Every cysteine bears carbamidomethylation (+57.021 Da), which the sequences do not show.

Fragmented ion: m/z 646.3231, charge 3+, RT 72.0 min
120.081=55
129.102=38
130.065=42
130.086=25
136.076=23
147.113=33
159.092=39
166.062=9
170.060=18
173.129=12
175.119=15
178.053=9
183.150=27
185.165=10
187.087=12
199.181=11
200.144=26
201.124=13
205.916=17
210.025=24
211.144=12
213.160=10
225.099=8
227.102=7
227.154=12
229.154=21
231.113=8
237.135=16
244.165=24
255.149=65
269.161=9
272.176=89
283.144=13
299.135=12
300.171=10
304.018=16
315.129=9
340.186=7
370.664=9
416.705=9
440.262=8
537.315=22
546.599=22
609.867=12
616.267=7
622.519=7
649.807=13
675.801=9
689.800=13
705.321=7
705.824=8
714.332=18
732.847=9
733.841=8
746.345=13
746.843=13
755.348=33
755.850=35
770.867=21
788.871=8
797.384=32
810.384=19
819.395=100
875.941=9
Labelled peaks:
120.08 → imm F
129.10 → y(1)-18
130.09 → y(1)-17
147.11 → y(1)
159.09 → imm W
272.18 → a(2)
300.17 → b(2)
315.13 → EAN internal
340.19 → PLE internal
546.60 → y(14)^3+
649.81 → y(11)^2+
705.32 → y(12)-18^2+
705.82 → y(12)-18^2+ isotope
714.33 → y(12)^2+
770.87 → y(13)^2+
810.38 → y(14)-18^2+
819.40 → y(14)^2+
875.94 → y(15)^2+
Putative IDs:
1. WLPLEANPEVTNQFLK + a calcium ion in place of two protons (+37.947 Da) (site open) (40%)

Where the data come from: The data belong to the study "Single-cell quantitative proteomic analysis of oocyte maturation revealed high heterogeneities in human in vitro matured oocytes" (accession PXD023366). The sample analysed here came from Homo sapiens. Single oocytes lysed in RapiGest, reduced with DTT, alkylated with iodoacetamide, digested with trypsin, desalted on StageTips; label-free LC-MS/MS on a Q Exactive HF. Recorded for this sample: material: oocyte (single cell); time: metaphase II; treatment: in vivo maturation. The digestion used trypsin. The instrument in this experiment was Q Exactive HF; ions were fragmented by HCD.